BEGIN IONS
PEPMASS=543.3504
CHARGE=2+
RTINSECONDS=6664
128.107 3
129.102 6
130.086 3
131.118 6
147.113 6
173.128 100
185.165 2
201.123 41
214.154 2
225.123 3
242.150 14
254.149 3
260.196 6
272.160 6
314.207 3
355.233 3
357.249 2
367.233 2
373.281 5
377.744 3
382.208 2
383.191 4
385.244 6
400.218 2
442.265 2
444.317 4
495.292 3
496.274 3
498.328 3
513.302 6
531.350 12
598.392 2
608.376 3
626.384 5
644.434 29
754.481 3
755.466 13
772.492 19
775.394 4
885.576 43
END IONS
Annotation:
147.113	y1 +K
260.196	y2 +L
373.281	y3 +L
444.317	y4 +A
531.350	y5 +S
644.434	y6 +L
772.492	y7 +Q
885.576	y8 +L
201.123	b2 +TV
314.207	b3 +L
442.265	b4 +Q
129.102	y1-H2O
130.086	y1-NH3
754.481	y7-H2O
755.466	y7-NH3
377.744	y7-H2O^2+
173.128	a2
214.154	int. LQ-CO
242.150	int. LQ
254.149	int. LSA-H2O
272.160	int. LSA
355.233	int. LQL
385.244	int. LSAL
400.218	int. QLSA
Best candidate: TVLQLSALLK
Confidence in the match: high
Other candidates: n/a
PTMs: none | Elemental formula: C50H92N12O14 | Error: +0.6 ppm | Cleavages seen: 8 of 9 | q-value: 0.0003 | Source protein: Protein purity of essence (LOC113494523, A0A7E5VK81) | Protein's organism: Trichoplusia ni | Measured neutral mass: 1084.686 Da | Cleavage: one end was not made by the enzyme | Order not shown by the fragments: T1-V2

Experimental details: Taxon: Trichoplusia ni. Conditions of this sample: strain: High Five cells; material: purified recombinant human UBR4/KCMF1/CALM1 complex with copurified insect proteins; extract: HisTrap affinity and size-exclusion purification. Digest: trypsin. Instrument and fragmentation method: Orbitrap Exploris 480, HCD.